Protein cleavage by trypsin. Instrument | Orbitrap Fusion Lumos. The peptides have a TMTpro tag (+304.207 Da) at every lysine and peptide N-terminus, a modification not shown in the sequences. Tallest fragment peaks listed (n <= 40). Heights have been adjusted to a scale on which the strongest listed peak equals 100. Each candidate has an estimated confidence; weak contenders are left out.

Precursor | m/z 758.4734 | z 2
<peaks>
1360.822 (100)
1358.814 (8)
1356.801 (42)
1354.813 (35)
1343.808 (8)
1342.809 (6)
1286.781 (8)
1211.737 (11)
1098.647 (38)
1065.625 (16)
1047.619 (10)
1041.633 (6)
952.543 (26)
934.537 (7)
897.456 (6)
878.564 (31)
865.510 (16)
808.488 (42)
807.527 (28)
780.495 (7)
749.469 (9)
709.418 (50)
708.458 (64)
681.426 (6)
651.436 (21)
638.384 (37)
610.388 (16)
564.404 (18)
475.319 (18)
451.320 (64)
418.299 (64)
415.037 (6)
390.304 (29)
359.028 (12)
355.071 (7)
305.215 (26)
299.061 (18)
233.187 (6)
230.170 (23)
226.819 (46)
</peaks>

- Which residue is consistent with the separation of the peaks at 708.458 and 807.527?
  The observed gap, 99.069, agrees with the residue mass of valine (V), 99.068.

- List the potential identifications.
  IGYAVGSIK
Match confidence: 0.99

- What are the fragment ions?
  305.215: intact tag | 390.304: a1 | 418.299: b1 | 451.320: y1 | 475.319: b2 | 564.404: y2 | 610.388: a3 | 638.384: b3 | 651.436: y3 | 681.426: a4 | 708.458: y4 | 709.418: b4 | 749.469: p-H2O²⁺ | 780.495: a5 | 807.527: y5 | 808.488: b5 | 865.510: b6 | 878.564: y6 | 934.537: b7-H2O | 952.543: b7 | 1041.633: y7 | 1047.619: b8-H2O | 1065.625: b8 | 1098.647: y8

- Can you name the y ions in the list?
  y1, y2, y3, y4, y5, y6, y7 and y8.

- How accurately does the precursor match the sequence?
  Theory gives m/z 758.4732; the error is then +0.3 ppm.

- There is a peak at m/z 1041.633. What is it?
  m/z 1041.633 is identified as y7, representing the last 7 residues (YAVGSIK), charge 1+.

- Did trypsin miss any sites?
  None.